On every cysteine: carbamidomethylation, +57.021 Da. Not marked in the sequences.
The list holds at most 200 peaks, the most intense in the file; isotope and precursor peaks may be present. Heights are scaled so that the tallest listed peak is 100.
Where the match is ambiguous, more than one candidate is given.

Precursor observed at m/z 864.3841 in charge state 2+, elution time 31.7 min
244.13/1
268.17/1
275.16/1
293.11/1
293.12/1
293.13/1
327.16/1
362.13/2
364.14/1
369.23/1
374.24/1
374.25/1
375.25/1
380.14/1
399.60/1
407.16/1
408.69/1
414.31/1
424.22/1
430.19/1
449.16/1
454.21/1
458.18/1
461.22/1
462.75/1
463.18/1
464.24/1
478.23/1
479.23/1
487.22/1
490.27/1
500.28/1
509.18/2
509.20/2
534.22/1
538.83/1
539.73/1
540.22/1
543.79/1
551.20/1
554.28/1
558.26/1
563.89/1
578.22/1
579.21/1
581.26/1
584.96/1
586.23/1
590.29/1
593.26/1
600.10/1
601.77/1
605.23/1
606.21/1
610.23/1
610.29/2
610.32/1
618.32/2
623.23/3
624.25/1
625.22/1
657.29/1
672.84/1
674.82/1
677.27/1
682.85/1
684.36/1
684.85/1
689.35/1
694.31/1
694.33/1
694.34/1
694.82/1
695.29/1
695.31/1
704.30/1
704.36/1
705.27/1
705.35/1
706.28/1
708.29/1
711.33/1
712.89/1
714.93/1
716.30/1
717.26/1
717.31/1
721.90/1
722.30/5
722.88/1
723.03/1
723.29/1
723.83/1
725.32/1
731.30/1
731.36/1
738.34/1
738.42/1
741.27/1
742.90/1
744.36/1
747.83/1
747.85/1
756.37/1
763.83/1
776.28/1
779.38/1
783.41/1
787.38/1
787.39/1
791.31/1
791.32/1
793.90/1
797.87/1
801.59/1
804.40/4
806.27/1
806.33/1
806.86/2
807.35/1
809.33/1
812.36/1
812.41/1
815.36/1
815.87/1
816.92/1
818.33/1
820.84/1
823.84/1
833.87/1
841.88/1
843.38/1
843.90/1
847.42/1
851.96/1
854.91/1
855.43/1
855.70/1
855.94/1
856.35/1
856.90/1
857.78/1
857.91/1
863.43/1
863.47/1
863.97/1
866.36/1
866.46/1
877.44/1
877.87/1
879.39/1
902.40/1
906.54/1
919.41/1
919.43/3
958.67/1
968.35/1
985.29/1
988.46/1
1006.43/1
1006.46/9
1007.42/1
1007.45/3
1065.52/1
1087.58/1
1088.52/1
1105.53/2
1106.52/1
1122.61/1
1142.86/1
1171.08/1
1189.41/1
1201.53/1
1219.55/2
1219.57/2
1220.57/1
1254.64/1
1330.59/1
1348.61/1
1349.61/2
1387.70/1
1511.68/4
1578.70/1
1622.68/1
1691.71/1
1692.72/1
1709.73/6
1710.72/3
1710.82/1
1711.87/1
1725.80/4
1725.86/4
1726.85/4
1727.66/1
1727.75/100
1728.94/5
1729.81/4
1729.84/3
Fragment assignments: 374.25 y3 +KAR, 618.32 y5 +ED, 804.40 y6 +W, 919.43 y7 +D, 1006.46 y8 +S, 1105.53 y9 +V, 1219.57 y10 +N, 610.29 y10++, 1348.61 y11 +E, 674.82 y11++, 1511.68 y12 +Y, 806.86 y13++ +T, 380.14 b3 +DTY, 509.18 b4 +E, 623.23 b5 +N, 722.30 b6 +V, 809.33 b7 +S, 787.38 y6-NH3, 902.40 y7-NH3, 988.46 y8-H2O, 1088.52 y9-NH3, 601.77 y10-NH3++, 1330.59 y11-H2O, 747.83 y12-NH3++, 797.87 y13-H2O++, 362.13 b3-H2O, 605.23 b5-H2O, 606.21 b5-NH3, 704.30 b6-H2O, 705.27 b6-NH3, 791.32 b7-H2O, 1727.75 precursor, 407.16 internal-YEN, 706.28 b6-NH3 M+1, 1220.57 y10 M+1
ID: DTYENVSDWEDKAR, 99%
Modified residues: none
Formula: C73H106N20O29
Error: +5.9 ppm
Intensity explained: 62%
Backbone bonds with an ion: 10 of 13
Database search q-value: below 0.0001
Protein: Phosphoenolpyruvate carboxykinase (ATP) (pckA, A0A3M7TBK3)
Taxon: Chryseobacterium nematophagum

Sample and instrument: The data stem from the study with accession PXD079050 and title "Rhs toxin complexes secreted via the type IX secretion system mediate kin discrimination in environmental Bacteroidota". The sample originates from Chryseobacterium nematophagum. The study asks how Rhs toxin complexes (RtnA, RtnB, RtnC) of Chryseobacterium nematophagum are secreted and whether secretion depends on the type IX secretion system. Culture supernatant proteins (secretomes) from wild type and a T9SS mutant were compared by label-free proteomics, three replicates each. Sample details: material: culture supernatant (secreted proteins); time: overnight culture; extract: TCA precipitation. Proteolysis: trypsin. MS/MS acquired on timsTOF HT.